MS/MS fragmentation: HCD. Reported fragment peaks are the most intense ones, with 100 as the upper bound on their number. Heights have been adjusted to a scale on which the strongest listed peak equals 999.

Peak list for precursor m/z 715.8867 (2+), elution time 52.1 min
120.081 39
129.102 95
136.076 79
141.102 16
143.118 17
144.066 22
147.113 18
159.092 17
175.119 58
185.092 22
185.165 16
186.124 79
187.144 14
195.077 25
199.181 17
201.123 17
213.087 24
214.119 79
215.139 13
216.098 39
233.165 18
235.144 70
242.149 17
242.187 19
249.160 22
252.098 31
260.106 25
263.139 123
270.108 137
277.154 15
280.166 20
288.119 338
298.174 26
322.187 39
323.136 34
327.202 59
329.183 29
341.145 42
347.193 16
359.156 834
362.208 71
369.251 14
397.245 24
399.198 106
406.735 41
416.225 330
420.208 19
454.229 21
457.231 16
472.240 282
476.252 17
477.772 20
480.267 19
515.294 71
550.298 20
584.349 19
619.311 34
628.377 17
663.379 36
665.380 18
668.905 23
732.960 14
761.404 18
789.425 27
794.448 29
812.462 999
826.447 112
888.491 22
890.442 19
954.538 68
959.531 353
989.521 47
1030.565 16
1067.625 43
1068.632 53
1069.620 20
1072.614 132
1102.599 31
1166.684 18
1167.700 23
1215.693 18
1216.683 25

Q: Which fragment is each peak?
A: y1 175.119; y4 416.225; y5 515.294; y6 628.377; y8 812.462; y8++ 406.735; y9 959.531; y9++ 480.267; y10 1072.614; b1 144.066; b3 288.119; b4 359.156; b5 472.240; b6 619.311; y4-NH3 399.198; y8-H2O 794.448; b2-H2O 213.087; b3-H2O 270.108; b4-H2O 341.145; b5-H2O 454.229; internal PS 185.092; internal SL 201.123; internal SGA 216.098; internal GAL 242.149; internal PSL-H2O 280.166; internal PSL 298.174; internal SGAL 329.183; internal PSLV 397.245; Imm-F 120.081

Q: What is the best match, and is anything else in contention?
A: (ac)-TSGALFPSLVPGSR
Chance of being right: 0.99

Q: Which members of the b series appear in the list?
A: b1, b3, b4, b5 and b6.

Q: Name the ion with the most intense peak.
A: m/z 812.462 is identified as y8, representing the last 8 residues (PSLVPGSR), charge 1+.

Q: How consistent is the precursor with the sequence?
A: The error is +1.6 ppm relative to the theoretical m/z of 715.8855.